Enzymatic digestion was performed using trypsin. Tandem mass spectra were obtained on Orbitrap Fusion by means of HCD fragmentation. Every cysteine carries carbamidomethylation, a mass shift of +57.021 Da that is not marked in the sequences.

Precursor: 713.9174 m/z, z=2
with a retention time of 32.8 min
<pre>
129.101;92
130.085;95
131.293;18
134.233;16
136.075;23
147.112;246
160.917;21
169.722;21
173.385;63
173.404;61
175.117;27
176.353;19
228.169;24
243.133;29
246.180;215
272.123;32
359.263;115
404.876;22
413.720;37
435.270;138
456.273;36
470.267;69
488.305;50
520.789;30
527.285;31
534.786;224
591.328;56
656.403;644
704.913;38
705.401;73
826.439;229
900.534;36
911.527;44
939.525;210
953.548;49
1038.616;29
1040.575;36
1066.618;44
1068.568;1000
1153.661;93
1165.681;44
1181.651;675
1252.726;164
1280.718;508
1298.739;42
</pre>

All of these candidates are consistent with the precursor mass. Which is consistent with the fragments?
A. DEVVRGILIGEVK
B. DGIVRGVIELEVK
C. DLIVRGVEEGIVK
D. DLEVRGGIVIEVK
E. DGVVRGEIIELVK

It's E: DGVVRGEIIELVK. The b and y ion matches total 6 for A, 9 for B, 9 for C, 9 for D and 17 for E.

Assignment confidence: very high, 99%
Fragment ions: {"147.112": "y1 +K", "246.180": "y2 +V", "359.263": "y3 +L", "488.305": "y4 +E", "900.534": "y8", "656.403": "y12++", "272.123": "b3 +DGV", "527.285": "b5 +VR", "826.439": "b8 +GEI", "413.720": "b8++", "939.525": "b9 +I", "470.267": "b9++", "1068.568": "b10 +E", "534.786": "b10++", "1181.651": "b11 +L", "591.328": "b11++", "1280.718": "b12 +V", "129.101": "y1-H2O", "130.085": "y1-NH3", "228.169": "y2-H2O", "1038.616": "y9-H2O", "911.527": "a9", "1040.575": "a10", "1153.661": "a11", "1252.726": "a12", "704.913": "parent-H2O++", "705.401": "parent-NH3++", "243.133": "int EI"}